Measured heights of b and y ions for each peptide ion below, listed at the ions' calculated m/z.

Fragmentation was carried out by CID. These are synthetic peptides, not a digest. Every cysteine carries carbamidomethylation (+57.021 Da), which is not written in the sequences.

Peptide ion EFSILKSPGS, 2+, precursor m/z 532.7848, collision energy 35
260.12/16% "y3";
277.12/8% "b2";
294.67/1% "y6(2+)";
347.16/13% "y4";
351.21/2% "y7(2+)";
359.71/1% "b6(2+)";
364.15/6% "b3";
394.73/5% "y8(2+)";
403.23/1% "b7(2+)";
451.75/6% "b8(2+)";
468.26/12% "y9(2+)";
475.25/80% "y5";
477.23/12% "b4";
480.26/3% "b9(2+)";
588.34/100% "y6";
590.32/10% "b5";
701.42/10% "y7";
718.41/4% "b6";
788.45/32% "y8";
805.45/12% "b7"

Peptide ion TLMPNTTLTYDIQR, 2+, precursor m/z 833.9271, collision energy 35
303.18/2% "y2";
346.18/3% "b3";
416.26/5% "y3";
443.23/1% "b4";
531.29/10% "y4";
658.32/3% "b6";
661.34/93% "y11(2+)";
694.35/7% "y5";
726.86/100% "y12(2+)";
759.37/4% "b7";
795.40/20% "y6";
872.45/5% "b8";
908.48/12% "y7";
973.50/2% "b9";
1009.53/7% "y8";
1110.58/3% "y9";
1136.57/4% "b10";
1224.62/3% "y10";
1251.59/2% "b11";
1321.67/47% "y11";
1364.68/1% "b12";
1452.72/3% "y12";
1492.74/3% "b13"

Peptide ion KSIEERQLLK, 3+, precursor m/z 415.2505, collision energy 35
147.11/6% "y1";
260.20/2% "y2";
329.22/6% "b3";
393.75/76% "y6(2+)";
458.26/11% "b4";
492.78/8% "b8(2+)";
514.81/21% "y8(2+)";
549.32/32% "b9(2+)";
558.32/100% "y9(2+)"

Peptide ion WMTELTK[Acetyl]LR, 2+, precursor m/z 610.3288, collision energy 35
175.12/2% "y1";
288.20/8% "y2";
318.13/17% "b2";
419.17/10% "b3";
451.77/3% "y7(2+)";
458.31/19% "y3";
548.22/6% "b4";
559.36/37% "y4";
661.30/9% "b5";
672.44/21% "y5";
762.35/5% "b6";
801.48/18% "y6";
902.53/100% "y7";
932.45/5% "b7";
1033.57/5% "y8";
1045.54/5% "b8"

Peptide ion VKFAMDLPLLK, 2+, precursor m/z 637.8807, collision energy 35
228.17/14% "b2";
260.20/2% "y2";
375.24/19% "b3";
446.28/5% "b4";
470.33/19% "y4";
564.83/3% "b10(2+)";
577.32/7% "b5";
583.42/25% "y5";
588.35/25% "y10(2+)";
692.34/16% "b6";
698.44/15% "y6";
805.43/13% "b7";
829.49/23% "y7";
900.52/33% "y8";
902.48/2% "b8";
1015.56/5% "b9";
1047.59/100% "y9";
1128.65/9% "b10"

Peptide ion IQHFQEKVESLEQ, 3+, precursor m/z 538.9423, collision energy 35
276.12/2% "y2";
476.24/2% "y4";
481.25/2% "y8(2+)";
505.77/2% "b8(2+)";
570.30/3% "b9(2+)";
613.81/1% "b10(2+)";
670.35/22% "b11(2+)";
687.34/1% "y11(2+)";
734.88/100% "b12(2+)";
751.37/1% "y12(2+)"

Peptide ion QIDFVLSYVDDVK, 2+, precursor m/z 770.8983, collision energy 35
242.15/4% "b2";
246.18/4% "y2";
357.18/3% "b3";
361.21/5% "y3";
476.24/40% "y4";
504.25/6% "b4";
575.30/18% "y5";
592.81/2% "y10(2+)";
603.31/15% "b5";
650.33/3% "y11(2+)";
706.87/3% "y12(2+)";
716.40/16% "b6";
738.37/35% "y6";
803.43/4% "b7";
825.40/73% "y7";
938.48/100% "y8";
966.49/4% "b8";
1037.55/29% "y9";
1065.56/3% "b9";
1180.59/4% "b10";
1184.62/9% "y10";
1295.62/4% "b11";
1299.65/29% "y11";
1394.68/5% "b12"

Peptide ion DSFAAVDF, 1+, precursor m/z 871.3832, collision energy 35
350.13/1% "b3";
421.17/5% "b4";
451.22/3% "y4";
492.21/36% "b5";
522.26/4% "y5";
591.28/100% "b6";
669.32/4% "y6";
706.30/46% "b7"

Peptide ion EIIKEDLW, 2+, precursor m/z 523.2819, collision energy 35
205.10/100% "y1";
243.13/9% "b2";
318.18/15% "y2";
356.22/3% "b3";
364.69/3% "b6(2+)";
402.22/12% "y6(2+)";
421.24/12% "b7(2+)";
433.21/4% "y3";
458.76/7% "y7(2+)";
484.31/3% "b4";
562.25/10% "y4";
613.36/1% "b5";
690.35/43% "y5";
728.38/4% "b6";
803.43/25% "y6";
841.47/60% "b7"

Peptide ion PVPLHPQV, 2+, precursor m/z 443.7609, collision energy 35
197.13/27% "b2";
343.20/12% "y3";
345.70/12% "y6(2+)";
385.22/12% "b7(2+)";
407.27/1% "b4";
544.32/9% "b5";
641.38/4% "b6";
690.39/100% "y6";
769.44/7% "b7"

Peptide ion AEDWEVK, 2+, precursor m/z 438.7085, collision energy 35
147.11/3% "y1";
201.09/29% "b2";
246.18/8% "y2";
316.11/6% "b3";
375.22/3% "y3";
403.19/2% "y6(2+)";
502.19/1% "b4";
561.30/9% "y4";
631.24/7% "b5";
676.33/100% "y5";
730.30/8% "b6";
805.37/4% "y6"

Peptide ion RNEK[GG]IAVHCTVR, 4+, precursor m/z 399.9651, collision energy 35
175.12/1% "y1";
252.48/1% "b5(3+)";
268.14/4% "y4(2+)";
271.15/9% "b2";
274.19/1% "y2";
276.16/2% "b6(3+)";
319.18/3% "y8(3+)";
321.67/21% "b4(2+)";
336.67/19% "y5(2+)";
354.86/4% "b8(3+)";
375.24/4% "y3";
378.21/13% "b5(2+)";
386.20/97% "y6(2+)";
413.73/3% "b6(2+)";
421.72/86% "y7(2+)";
442.90/4% "y10(3+)";
463.26/1% "b7(2+)";
474.91/3% "b11(3+)";
478.26/100% "y8(2+)";
480.92/2% "y11(3+)";
531.79/4% "b8(2+)";
535.27/9% "y4";
599.33/2% "y9(2+)";
642.33/3% "b4";
672.32/3% "y5"

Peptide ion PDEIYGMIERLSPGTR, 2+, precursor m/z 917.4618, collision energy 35
342.13/3% "b3";
430.24/6% "y4";
455.21/2% "b4";
517.27/3% "y5";
580.32/1% "y10(2+)";
608.83/2% "y11(2+)";
618.28/1% "b5";
630.36/5% "y6";
675.30/2% "b6";
690.36/2% "y12(2+)";
746.90/14% "y13(2+)";
786.46/8% "y7";
806.34/1% "b7";
811.42/100% "y14(2+)";
868.94/2% "y15(2+)";
1048.47/2% "b9";
1204.57/2% "b10";
1317.65/2% "b11";
1404.68/5% "b12";
1501.74/1% "b13";
1659.80/2% "b15"